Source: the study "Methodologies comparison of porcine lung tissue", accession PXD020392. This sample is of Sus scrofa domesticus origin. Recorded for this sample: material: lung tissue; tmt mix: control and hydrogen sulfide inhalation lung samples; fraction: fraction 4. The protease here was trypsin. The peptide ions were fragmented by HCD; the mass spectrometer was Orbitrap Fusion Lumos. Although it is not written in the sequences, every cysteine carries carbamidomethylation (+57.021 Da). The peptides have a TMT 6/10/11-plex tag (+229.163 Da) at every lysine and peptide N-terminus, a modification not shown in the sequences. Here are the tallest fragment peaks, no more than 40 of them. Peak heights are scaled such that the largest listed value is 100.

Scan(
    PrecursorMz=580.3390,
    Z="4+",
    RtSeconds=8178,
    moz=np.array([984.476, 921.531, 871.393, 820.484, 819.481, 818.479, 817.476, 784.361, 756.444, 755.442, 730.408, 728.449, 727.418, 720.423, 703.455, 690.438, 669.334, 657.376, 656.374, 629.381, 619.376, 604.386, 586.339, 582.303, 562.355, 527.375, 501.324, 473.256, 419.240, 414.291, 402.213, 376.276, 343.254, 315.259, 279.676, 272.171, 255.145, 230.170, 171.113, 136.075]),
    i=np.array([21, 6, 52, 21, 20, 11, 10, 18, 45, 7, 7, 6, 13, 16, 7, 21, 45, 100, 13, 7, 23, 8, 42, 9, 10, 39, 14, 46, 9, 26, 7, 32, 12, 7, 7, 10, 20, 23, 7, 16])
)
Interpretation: LASPEPLVAFSHHVLDK [0.90]
Modifications: only the fixed ones
Formula: C102[13C]8H174N24[15N]2O28
Mass error: +3.0 ppm
Precursor neutral mass: 2317.327 Da
Fragment ions: intact tag at 230.170, a1 at 315.259, b1 at 343.254, y1 at 376.276, b2 at 414.291, b3 at 501.324, y3 at 604.386, y4 at 703.455, b5 at 727.418
Looks chimeric with: QDIAVISDSYFPR (3+), giving y2 at 272.171, y3 at 419.240, b2 at 473.256, y4 at 582.303, b3 at 586.339, b4 at 657.376, y5 at 669.334, b5 at 756.444, y6 at 784.361, y7 at 871.393, y8 at 984.476